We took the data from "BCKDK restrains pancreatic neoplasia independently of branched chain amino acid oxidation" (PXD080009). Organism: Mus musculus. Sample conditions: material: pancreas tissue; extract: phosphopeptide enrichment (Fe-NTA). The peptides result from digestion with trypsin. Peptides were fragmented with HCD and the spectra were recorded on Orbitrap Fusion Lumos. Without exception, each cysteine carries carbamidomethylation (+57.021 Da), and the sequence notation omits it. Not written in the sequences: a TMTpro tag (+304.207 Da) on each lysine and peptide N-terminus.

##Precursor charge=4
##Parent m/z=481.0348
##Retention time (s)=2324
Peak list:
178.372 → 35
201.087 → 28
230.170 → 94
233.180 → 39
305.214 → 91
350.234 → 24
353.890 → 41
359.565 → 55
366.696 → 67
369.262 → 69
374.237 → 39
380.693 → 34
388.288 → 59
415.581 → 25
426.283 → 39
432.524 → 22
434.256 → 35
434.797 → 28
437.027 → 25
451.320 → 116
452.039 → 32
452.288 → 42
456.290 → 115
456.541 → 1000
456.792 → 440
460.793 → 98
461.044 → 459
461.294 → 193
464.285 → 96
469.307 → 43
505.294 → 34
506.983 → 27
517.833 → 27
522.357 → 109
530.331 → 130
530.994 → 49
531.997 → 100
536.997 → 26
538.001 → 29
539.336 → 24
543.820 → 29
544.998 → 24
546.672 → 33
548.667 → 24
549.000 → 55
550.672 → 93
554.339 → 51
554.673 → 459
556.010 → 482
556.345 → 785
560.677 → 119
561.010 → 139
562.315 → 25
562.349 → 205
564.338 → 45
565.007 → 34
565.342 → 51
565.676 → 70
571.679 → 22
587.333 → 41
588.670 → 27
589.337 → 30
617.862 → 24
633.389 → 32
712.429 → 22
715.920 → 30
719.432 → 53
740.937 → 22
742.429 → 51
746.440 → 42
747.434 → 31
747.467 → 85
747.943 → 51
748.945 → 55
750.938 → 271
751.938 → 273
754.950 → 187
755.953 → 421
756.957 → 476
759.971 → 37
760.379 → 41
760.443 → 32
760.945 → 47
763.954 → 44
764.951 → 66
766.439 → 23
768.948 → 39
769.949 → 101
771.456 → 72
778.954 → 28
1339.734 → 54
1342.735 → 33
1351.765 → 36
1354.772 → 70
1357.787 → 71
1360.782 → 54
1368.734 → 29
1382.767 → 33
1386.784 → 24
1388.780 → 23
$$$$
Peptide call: KNS(+79.97)RPQAK (0.99)
Mods: phosphorylation on S3; Calculated monoisotopic mass: 1920.1128 Da; Mass error: -1.4 ppm; Matched intensity: 22%; Bonds covered: 6 of 7; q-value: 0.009; Protein match: Coiled-coil domain-containing protein 9 (Ccdc9, Q8VC31); Organism: Mus musculus
Labelled peaks: y1 at 451.320, y2 at 522.357, y4 at 747.467, y4++ at 374.237, y5++ at 452.288, b1++ at 369.262, b2++ at 426.283, y3-NH3 at 633.389, y7-H3PO4++ at 543.820, b3-H3PO4++ at 460.793, precursor-H3PO4++++ at 456.541, cleaved tag at 305.214, precursor-H3PO4++++ iso1 at 456.792